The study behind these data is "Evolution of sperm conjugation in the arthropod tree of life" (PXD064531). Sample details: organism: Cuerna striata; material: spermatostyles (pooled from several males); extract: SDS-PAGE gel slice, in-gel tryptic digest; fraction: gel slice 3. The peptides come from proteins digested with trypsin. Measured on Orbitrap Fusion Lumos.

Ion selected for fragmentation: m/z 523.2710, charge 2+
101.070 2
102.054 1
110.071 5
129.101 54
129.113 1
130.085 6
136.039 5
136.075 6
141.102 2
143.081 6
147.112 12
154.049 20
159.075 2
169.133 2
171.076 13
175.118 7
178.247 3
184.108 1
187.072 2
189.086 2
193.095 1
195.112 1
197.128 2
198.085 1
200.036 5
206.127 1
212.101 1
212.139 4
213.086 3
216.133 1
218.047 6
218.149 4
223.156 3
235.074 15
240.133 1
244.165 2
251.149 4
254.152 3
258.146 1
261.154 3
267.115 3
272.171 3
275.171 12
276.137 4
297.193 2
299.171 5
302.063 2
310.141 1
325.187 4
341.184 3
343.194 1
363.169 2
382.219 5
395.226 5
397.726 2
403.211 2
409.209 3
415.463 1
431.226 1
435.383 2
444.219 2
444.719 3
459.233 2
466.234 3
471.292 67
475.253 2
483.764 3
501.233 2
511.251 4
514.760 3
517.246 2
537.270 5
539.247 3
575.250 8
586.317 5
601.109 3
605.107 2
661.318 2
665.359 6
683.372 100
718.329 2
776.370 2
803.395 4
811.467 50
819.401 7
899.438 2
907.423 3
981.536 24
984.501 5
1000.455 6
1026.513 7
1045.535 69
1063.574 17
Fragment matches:
147.112 → y1 +K
218.149 → y2 +A
275.171 → y3 +G
471.292 → y5 +PV
586.317 → y6 +D
683.372 → y7 +P
811.467 → y8 +K
235.074 → b2 +SM[Oxidation]
363.169 → b3 +K
575.250 → b5 +PD
129.101 → y1-H2O
130.085 → y1-NH3
258.146 → y3-NH3
665.359 → y7-H2O
397.726 → y8-NH3^2
171.076 → b2-CH4SO
299.171 → b3-CH4SO
511.251 → b5-CH4SO
514.760 → p-NH3^2
1045.535 → p
169.133 → int PV-CO
197.128 → int PV
213.086 → int PD
254.152 → int PVG
276.137 → int M[Oxidation]K
310.141 → int PDP
325.187 → int PVGA
341.184 → int KPD
409.209 → int PDPV
537.270 → int PDPVGA
Match: SM[Oxidation]KPDPVGAK 0.99
Modified residues: oxidation on M2
Chemical formula: C44H76N12O15S
Error: +0.1 ppm
Explained intensity: 67%
Precursor neutral mass: 1044.527 Da
Stretches of unproven order: S1-M2, P6-V7